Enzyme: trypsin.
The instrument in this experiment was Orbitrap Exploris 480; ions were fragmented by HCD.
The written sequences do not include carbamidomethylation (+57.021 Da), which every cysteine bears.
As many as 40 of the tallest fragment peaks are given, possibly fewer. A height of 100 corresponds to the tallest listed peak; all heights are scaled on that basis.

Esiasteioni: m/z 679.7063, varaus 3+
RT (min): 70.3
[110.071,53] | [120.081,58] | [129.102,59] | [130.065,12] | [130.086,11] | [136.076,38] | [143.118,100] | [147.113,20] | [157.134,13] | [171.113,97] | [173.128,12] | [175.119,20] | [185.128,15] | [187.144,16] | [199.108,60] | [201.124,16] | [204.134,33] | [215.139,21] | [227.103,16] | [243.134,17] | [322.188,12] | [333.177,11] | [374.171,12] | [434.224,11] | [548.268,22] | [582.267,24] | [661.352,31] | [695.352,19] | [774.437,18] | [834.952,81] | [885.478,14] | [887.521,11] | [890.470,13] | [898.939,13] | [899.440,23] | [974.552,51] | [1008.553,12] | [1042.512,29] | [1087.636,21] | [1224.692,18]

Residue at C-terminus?
Lysine, i.e. K.

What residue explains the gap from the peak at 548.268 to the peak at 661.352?
Delta = 113.084; match: leucine or isoleucine (L/I) (residue mass 113.084).

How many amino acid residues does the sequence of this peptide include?
It contains 19 residues.

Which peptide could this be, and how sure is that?
GLPTPEFAHISLILNTEGK, very strong, 99%

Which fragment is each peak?
immonium H: 110.071
immonium F: 120.081
y1-H2O: 129.102
y1-NH3: 130.086
a2: 143.118
y1: 147.113
b2: 171.113
internal-IS-CO: 173.128
internal-PT: 199.108
internal-IS: 201.124
y2: 204.134
internal-PE: 227.103
internal-AHI: 322.188
y3: 333.177
internal-PEF: 374.171
y4: 434.224
y5: 548.268
internal-PEFAH: 582.267
y6: 661.352
internal-PEFAHI: 695.352
y7: 774.437
y15^2: 834.952
y16^2: 885.478
y8: 887.521
y9: 974.552
y10: 1087.636
y11: 1224.692

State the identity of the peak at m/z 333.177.
m/z 333.177, ion y3, the last 3 residues (EGK), charge 1+.